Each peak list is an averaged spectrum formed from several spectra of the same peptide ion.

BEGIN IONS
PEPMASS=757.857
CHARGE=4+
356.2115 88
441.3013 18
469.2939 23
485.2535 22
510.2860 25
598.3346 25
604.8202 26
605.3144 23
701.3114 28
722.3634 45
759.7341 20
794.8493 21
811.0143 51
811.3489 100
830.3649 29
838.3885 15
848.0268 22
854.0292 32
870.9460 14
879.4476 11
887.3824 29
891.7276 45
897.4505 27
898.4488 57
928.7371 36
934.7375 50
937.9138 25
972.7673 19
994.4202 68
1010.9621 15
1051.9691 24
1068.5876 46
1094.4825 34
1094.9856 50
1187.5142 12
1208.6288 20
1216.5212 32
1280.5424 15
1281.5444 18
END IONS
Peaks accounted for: 356.2115 b3, 441.3013 a4, 469.2939 b4, 485.2535 int(LELE), 510.2860 y4, 598.3346 b5, 701.3114 y25(4+), 722.3634 y6, 811.0143 y22(3+), 811.3489 y22(3+) 13C, 838.3885 b16-H2O(2+), 854.0292 y23(3+), 887.3824 y15(2+), 891.7276 y24(3+), 934.7375 y25(3+), 994.4202 y17(2+), 1094.4825 y19(2+), 1094.9856 y19(2+) 13C, 1187.5142 y21(2+), 1280.5424 y23(2+)
Putative IDs:
1. ILELEGGESLDVDAHDVFDHDPDLYSK (confidence 0.90)
PTMs: none; Elemental formula: C133H198N32O49; Theoretical neutral mass: 3027.3985 Da; Share of listed intensity explained: 61%; Backbone bonds with an ion: 10 of 26; Order not fixed by the main ion series: G7-E8, S9-L10, D11-V12, D13-D21, P22-D23, L24-K27

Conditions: Sample from Zea mays. MS/MS fragmentation: CID.